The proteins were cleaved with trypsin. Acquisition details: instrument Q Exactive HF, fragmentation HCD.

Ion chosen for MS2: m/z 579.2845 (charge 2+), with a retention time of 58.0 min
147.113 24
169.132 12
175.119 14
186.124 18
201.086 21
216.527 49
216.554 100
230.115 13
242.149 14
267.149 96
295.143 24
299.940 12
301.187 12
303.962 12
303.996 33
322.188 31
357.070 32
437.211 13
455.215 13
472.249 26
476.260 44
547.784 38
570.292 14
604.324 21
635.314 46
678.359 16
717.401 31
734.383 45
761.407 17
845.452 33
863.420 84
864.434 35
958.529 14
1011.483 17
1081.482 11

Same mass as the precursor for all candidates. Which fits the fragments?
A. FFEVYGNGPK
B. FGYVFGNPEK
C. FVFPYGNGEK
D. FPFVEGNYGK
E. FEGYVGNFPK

A fits best. Per candidate, the matched b and y ions number 7 for A, 1 for B, 1 for C, 1 for D and 1 for E.

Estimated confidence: confident
Fragment annotation:
147.113: y1
301.187: y3
472.249: y5
635.314: y6
734.383: y7
863.420: y8
295.143: b2
267.149: a2